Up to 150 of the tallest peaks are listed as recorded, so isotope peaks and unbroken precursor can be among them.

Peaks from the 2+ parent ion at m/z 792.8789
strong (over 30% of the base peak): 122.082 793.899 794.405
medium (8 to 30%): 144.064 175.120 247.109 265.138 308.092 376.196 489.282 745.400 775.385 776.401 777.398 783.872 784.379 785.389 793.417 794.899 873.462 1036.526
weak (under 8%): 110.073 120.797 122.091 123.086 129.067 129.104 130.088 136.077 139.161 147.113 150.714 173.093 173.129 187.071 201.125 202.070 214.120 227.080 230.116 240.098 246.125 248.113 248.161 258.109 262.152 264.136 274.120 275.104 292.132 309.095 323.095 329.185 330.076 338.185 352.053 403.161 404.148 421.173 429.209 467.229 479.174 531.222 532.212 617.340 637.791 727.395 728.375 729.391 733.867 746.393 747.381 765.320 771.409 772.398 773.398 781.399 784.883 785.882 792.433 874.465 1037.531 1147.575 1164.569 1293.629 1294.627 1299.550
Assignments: 175.120: y1 +R, 262.152: y2 +S, 376.196: y3 +N, 489.282: y4 +L, 617.340: y5 +Q, 745.400: y6 +Q, 873.462: y7 +Q, 1036.526: y8 +Y, 1293.629: y10 +EQ, 292.132: b2 +QY, 421.173: b3 +E, 727.395: y6-H2O, 728.375: y6-NH3, 274.120: b2-H2O, 275.104: b2-NH3, 403.161: b3-H2O, 404.148: b3-NH3, 531.222: b4-H2O, 532.212: b4-NH3, 264.136: a2, 783.872: prec-H2O++, 136.077: immonium Y, 784.379: prec-H2O++ isotope, 784.883: prec-H2O++ 2nd isotope, 874.465: y7 isotope, 1037.531: y8 isotope, 1294.627: y10 isotope
Top hit: QYEQYQQQLNSR
ID confidence: 99%
Also possible: nothing close
Modified residues: none; Elemental formula: C67H101N21O24; Calculated mass: 1583.7328 Da; Mass error: +6.6 ppm; Share of listed intensity explained: 27%; Neutral mass: 1583.743 Da

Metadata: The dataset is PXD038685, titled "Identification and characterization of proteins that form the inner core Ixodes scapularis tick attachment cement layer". Species in the dataset: Ixodes scapularis and Oryctolagus cuniculus. Conditions of this sample: extract: urea protein extract, trypsin digest. The peptides come from proteins digested with trypsin. The instrument in this experiment was Q Exactive HF.